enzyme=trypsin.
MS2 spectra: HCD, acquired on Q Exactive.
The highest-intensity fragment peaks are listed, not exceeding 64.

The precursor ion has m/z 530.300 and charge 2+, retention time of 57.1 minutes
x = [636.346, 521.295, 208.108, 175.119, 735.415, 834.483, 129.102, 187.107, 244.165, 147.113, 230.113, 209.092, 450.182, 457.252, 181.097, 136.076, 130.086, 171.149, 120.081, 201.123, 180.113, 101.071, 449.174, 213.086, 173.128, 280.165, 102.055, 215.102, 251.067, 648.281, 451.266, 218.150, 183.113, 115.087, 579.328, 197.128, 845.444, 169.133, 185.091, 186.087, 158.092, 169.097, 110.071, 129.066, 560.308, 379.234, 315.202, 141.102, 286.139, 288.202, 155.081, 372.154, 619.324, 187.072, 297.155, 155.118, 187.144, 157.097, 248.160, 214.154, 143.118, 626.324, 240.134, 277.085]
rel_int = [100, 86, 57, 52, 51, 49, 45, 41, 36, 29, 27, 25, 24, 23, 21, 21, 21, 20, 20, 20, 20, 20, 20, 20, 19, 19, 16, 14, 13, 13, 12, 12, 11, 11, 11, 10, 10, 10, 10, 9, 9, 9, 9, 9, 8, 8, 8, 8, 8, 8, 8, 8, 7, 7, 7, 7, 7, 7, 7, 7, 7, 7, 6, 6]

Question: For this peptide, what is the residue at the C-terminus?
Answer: R (arginine).

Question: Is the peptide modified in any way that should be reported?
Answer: No reportable modification.

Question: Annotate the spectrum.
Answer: 175.119 y(1), 288.202 y(2), 451.266 y(3), 579.328 y(4), 636.346 y(5), 735.415 y(6), 834.483 y(7), 158.092 y(1)-NH3, 619.324 y(5)-NH3, 208.108 b(2)-H2O, 209.092 b(2)-NH3, 101.071 a(1), 521.295 precursor-H2O^2, 129.102 VG-CO internal, 157.097 VG internal, 169.133 PV-CO internal, 186.087 GQ internal, 197.128 PV internal, 136.076 imm Y

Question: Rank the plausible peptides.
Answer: QPVVGQYLR
Conf.: 99%

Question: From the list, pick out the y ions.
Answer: y1, y2, y3, y4, y5, y6 and y7.

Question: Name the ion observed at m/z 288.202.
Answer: At m/z 288.202: y(2), corresponding to the last 2 residues (LR), charge 1+.

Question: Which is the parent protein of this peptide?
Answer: Uncharacterized protein (D9Q98_009618, A0A9D4TFL4), residues 396 to 404.